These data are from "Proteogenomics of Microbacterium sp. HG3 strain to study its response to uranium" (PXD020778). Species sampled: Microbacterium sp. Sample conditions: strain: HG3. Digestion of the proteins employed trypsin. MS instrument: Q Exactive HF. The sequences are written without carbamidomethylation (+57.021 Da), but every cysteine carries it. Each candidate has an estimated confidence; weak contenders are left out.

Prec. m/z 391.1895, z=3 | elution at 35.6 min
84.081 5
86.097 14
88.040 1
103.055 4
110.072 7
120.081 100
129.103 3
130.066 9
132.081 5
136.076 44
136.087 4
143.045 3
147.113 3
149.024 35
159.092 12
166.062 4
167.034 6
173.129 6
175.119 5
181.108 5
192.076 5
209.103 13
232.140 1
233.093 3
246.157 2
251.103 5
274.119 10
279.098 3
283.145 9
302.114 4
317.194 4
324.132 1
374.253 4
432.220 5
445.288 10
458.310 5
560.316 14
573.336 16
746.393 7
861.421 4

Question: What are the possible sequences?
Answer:
  FYDWDAARK	secure

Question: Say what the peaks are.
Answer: 84.081 -> immonium K-NH3 | 88.040 -> immonium D | 120.081 -> immonium F | 129.103 -> y1-H2O | 136.076 -> immonium Y | 147.113 -> y1 | 159.092 -> immonium W | 251.103 -> YD-CO internal | 274.119 -> DW-CO internal | 279.098 -> YD internal | 283.145 -> a2 | 302.114 -> DW internal | 374.253 -> y3 | 445.288 -> y4 | 560.316 -> y5 | 746.393 -> y6 | 861.421 -> y7

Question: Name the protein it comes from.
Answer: Low specificity L-threonine aldolase (PWF71_14055, A0AAJ5VA00, Microbacterium maritypicum), residues 319 to 327; number of other genes with the same peptide: 1.